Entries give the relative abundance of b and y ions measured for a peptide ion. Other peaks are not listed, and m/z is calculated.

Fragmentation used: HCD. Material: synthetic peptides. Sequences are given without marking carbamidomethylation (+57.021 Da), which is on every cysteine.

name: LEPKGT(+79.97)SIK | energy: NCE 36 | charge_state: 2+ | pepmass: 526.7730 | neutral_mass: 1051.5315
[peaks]
147.113;66 <y1+>
243.134;89 <b2+>
347.229;12 <y3+>
357.183;9 <y6++>
405.710;100 <y7++>
585.264;8 <y5+>
810.412;78 <y7+>

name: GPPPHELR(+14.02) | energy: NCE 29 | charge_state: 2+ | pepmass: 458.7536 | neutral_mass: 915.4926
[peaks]
155.081;52 <b2+>
189.135;3 <y1+>
252.134;8 <b3+>
284.664;4 <y4++>
302.219;6 <y2+>
333.190;8 <y5++>
381.716;26 <y6++>
430.243;8 <y7++>
431.261;2 <y3+>
568.320;5 <y4+>
615.289;1 <b6+>
665.373;52 <y5+>
762.426;100 <y6+>

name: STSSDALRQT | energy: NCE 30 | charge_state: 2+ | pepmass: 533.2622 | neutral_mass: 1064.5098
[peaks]
120.066;5 <y1+>
189.087;63 <b2+>
248.124;6 <y2+>
276.119;2 <b3+>
395.706;2 <y7++>
404.225;28 <y3+>
439.222;5 <y8++>
473.733;1 <b9++>
478.178;3 <b5+>
489.746;3 <y9++>
517.309;28 <y4+>
549.215;2 <b6+>
588.346;38 <y5+>
703.373;36 <y6+>
790.405;43 <y7+>
818.400;8 <b8+>
877.437;100 <y8+>
946.459;2 <b9+>
978.485;1 <y9+>

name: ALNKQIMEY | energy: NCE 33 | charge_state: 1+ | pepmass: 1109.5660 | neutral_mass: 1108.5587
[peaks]
185.128;14 <b2+>
299.171;23 <b3+>
427.266;34 <b4+>
442.164;3 <y3+>
555.325;100 <b5+>
668.409;56 <b6+>
799.449;20 <b7+>
811.402;11 <y6+>
925.445;6 <y7+>
928.492;14 <b8+>

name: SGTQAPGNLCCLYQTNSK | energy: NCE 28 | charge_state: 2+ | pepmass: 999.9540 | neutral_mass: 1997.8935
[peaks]
147.113;1 <y1+>
234.145;6 <y2+>
246.108;4 <b3+>
348.188;8 <y3+>
374.167;10 <b4+>
445.204;46 <b5+>
449.235;19 <y4+>
542.257;5 <b6+>
577.294;15 <y5+>
599.278;1 <b7+>
713.321;3 <b8+>
740.357;18 <y6+>
777.856;100 <y13++>
813.374;29 <y14++>
826.405;5 <b9+>
853.441;8 <y7+>
877.403;4 <y15++>
927.927;1 <y16++>
986.436;2 <b10+>
1013.472;10 <y8+>
1173.503;21 <y9+>
1286.587;11 <y10+>
1400.630;4 <y11+>
1422.614;1 <b13+>
1457.651;5 <y12+>
1554.704;75 <y13+>
1625.741;7 <y14+>

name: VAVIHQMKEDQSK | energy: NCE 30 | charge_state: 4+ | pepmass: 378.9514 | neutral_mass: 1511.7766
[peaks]
147.113;38 <y1+>
171.113;26 <b2+>
234.145;9 <y2+>
362.203;14 <y3+>
377.513;17 <y9+++>
415.208;10 <y10+++>
433.208;6 <y7++>
448.231;8 <y11+++>
497.237;7 <y8++>
565.767;100 <y9++>
606.273;20 <y5+>
622.309;57 <y10++>
734.368;11 <y6+>
865.408;26 <y7+>
993.467;22 <y8+>

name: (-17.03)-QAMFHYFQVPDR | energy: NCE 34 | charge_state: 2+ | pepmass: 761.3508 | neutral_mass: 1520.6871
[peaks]
175.119;39 <y1+>
290.146;2 <y2+>
314.117;13 <b3+>
387.199;46 <y3+>
461.185;2 <b4+>
486.267;16 <y4+>
531.262;25 <y8++>
598.244;50 <b5+>
604.796;4 <y9++>
614.326;23 <y5+>
670.316;2 <y10++>
761.394;91 <y6+>
908.376;9 <b7+>
924.457;100 <y7+>
1036.435;14 <b8+>
1061.516;29 <y8+>
1135.503;7 <b9+>
1208.585;4 <y9+>
1347.583;1 <b11+>

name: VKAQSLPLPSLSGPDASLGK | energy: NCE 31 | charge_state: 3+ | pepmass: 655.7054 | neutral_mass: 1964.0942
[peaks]
147.113;9 <y1+>
204.134;10 <y2+>
228.171;5 <b2+>
299.208;2 <b3+>
314.195;3 <b6++>
317.218;10 <y3+>
344.187;18 <y7++>
362.721;16 <b7++>
372.698;5 <y8++>
404.250;14 <y4+>
427.266;3 <b4+>
475.287;18 <y5+>
511.306;6 <b10++>
514.298;3 <b5+>
564.798;53 <y12++>
590.314;5 <y6+>
611.364;6 <b12++>
627.382;49 <b6+>
687.367;33 <y7+>
724.435;6 <b7+>
744.389;70 <y8+>
831.421;100 <y9+>
837.519;70 <b8+>
944.505;20 <y10+>
1021.604;13 <b10+>
1031.537;23 <y11+>
1128.589;33 <y12+>
1134.688;2 <b11+>

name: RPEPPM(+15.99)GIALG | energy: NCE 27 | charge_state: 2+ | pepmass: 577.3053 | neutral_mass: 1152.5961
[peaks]
189.123;20 <y2+>
254.161;5 <b2+>
260.160;7 <y3+>
362.676;4 <b6++>
383.204;8 <b3+>
391.187;17 <b7++>
447.729;47 <b8++>
483.247;100 <b9++>
539.789;31 <b10++>
577.301;12 <y6+>
724.345;8 <b6+>
771.407;4 <y8+>
781.366;16 <b7+>
894.450;22 <b8+>
965.487;53 <b9+>

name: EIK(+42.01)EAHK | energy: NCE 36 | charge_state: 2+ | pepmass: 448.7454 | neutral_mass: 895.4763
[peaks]
147.113;100 <y1+>
284.172;45 <y2+>
355.209;54 <y3+>
484.251;17 <y4+>
654.357;65 <y5+>

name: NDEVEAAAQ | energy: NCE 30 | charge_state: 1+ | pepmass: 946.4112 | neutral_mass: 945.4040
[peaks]
218.114;14 <y2+>
230.077;44 <b2+>
289.151;7 <y3+>
359.120;100 <b3+>
360.188;4 <y4+>
458.188;41 <b4+>
489.230;5 <y5+>
587.231;21 <b5+>
658.268;17 <b6+>
729.305;8 <b7+>

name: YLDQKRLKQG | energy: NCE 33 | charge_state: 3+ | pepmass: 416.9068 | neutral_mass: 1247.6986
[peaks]
204.098;26 <y2+>
277.155;6 <b2+>
332.193;5 <y3+>
365.240;8 <y6++>
429.269;44 <y7++>
486.783;100 <y8++>
543.325;84 <y9++>
601.378;21 <y5+>
729.473;33 <y6+>
857.532;8 <y7+>
972.559;12 <y8+>